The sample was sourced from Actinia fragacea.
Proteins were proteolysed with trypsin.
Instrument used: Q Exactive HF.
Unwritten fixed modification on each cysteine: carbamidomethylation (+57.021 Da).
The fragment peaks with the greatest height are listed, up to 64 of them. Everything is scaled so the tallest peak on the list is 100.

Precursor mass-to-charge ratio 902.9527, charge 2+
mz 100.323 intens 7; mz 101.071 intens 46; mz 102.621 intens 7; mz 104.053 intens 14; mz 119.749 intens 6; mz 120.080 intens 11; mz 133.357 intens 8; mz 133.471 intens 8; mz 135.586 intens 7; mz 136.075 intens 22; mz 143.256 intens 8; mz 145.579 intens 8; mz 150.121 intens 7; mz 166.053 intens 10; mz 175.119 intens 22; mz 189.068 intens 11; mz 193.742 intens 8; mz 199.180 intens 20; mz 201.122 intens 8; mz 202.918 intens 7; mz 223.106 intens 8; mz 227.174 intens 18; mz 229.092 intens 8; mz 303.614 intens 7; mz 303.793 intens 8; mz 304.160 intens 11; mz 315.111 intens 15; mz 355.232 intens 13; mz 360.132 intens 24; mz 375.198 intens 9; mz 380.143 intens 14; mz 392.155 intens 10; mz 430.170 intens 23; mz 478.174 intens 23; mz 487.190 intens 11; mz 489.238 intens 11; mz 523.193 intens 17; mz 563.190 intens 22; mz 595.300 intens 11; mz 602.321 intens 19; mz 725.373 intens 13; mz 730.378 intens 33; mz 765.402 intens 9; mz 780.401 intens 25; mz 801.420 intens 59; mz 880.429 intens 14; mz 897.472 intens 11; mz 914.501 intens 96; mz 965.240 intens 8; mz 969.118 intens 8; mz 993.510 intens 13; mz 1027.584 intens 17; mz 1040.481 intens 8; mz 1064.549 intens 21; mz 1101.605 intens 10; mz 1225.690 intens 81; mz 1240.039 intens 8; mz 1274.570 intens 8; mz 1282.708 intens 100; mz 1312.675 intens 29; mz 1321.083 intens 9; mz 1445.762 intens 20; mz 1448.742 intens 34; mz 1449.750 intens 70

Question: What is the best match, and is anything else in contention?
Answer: MGGNYGPTILAQLNAER, high, 99%

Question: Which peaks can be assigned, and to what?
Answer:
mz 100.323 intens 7 ?; mz 101.071 intens 46 imm. Q; mz 102.621 intens 7 ?; mz 104.053 intens 14 imm. M; mz 119.749 intens 6 ?; mz 120.080 intens 11 ?; mz 133.357 intens 8 ?; mz 133.471 intens 8 ?; mz 135.586 intens 7 ?; mz 136.075 intens 22 imm. Y; mz 143.256 intens 8 ?; mz 145.579 intens 8 ?; mz 150.121 intens 7 ?; mz 166.053 intens 10 ?; mz 175.119 intens 22 y1; mz 189.068 intens 11 b2; mz 193.742 intens 8 ?; mz 199.180 intens 20 internal IL-CO; mz 201.122 intens 8 ?; mz 202.918 intens 7 ?; mz 223.106 intens 8 ?; mz 227.174 intens 18 internal IL; mz 229.092 intens 8 internal GGN; mz 303.614 intens 7 ?; mz 303.793 intens 8 ?; mz 304.160 intens 11 y2; mz 315.111 intens 15 ?; mz 355.232 intens 13 ?; mz 360.132 intens 24 b4; mz 375.198 intens 9 y3; mz 380.143 intens 14 ?; mz 392.155 intens 10 internal GGNY; mz 430.170 intens 23 ?; mz 478.174 intens 23 ?; mz 487.190 intens 11 ?; mz 489.238 intens 11 y4; mz 523.193 intens 17 b5; mz 563.190 intens 22 b6-NH3; mz 595.300 intens 11 ?; mz 602.321 intens 19 y5; mz 725.373 intens 13 ?; mz 730.378 intens 33 y6; mz 765.402 intens 9 ?; mz 780.401 intens 25 y14++; mz 801.420 intens 59 y7; mz 880.429 intens 14 ?; mz 897.472 intens 11 y8-NH3; mz 914.501 intens 96 y8; mz 965.240 intens 8 ?; mz 969.118 intens 8 ?; mz 993.510 intens 13 ?; mz 1027.584 intens 17 y9; mz 1040.481 intens 8 ?; mz 1064.549 intens 21 ?; mz 1101.605 intens 10 ?; mz 1225.690 intens 81 y11; mz 1240.039 intens 8 ?; mz 1274.570 intens 8 ?; mz 1282.708 intens 100 y12; mz 1312.675 intens 29 ?; mz 1321.083 intens 9 ?; mz 1445.762 intens 20 y13; mz 1448.742 intens 34 ?; mz 1449.750 intens 70 ?

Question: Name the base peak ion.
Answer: The signal at m/z 1282.708 corresponds to y12, namely the last 12 residues (GPTILAQLNAER), charge 1+.

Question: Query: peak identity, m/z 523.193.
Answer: It is b5 at m/z 523.193: the first 5 residues (MGGNY), charge 1+.

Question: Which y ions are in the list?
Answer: y1, y2, y3, y4, y5, y6, y7, y8, y9, y11, y12, y13 and y14.